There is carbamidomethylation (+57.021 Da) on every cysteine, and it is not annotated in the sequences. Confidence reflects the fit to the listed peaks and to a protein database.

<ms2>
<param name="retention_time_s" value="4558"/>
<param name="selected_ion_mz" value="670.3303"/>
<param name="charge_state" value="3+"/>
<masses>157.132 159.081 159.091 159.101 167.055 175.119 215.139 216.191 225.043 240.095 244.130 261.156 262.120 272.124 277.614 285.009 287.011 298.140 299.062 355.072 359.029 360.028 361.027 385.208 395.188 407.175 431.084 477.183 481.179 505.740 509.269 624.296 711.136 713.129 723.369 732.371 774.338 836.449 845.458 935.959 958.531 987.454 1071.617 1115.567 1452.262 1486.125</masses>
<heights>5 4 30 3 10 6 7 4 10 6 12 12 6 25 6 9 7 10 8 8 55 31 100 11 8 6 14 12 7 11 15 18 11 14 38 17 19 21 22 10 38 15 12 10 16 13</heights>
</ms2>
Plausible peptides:
1) YPEAAQNVNWLVDTFNK | strong
Modified residues: none | Molecular formula: C92H133N23O28 | Share of listed intensity explained: 29% | Bonds covered: 7 of 16 | Organism: Candida albicans | Measured neutral mass: 2007.969 Da
Peak identities:
159.09,immonium W
244.13,y2-NH3+
261.16,y2+
272.12,internal EAA
298.14,internal PEA
509.27,y4+
624.30,y5+
723.37,y6+
774.34,b7+
836.45,y7+
987.45,b9+

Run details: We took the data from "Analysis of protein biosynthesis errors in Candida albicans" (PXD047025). Sampled organism(s): Candida albicans. Sample details: strain: T0; genotype: wild type; material: cells; medium: YPD; time: exponential phase (OD 1.0-1.5). Proteins were digested with trypsin. MS/MS acquired on Q Exactive.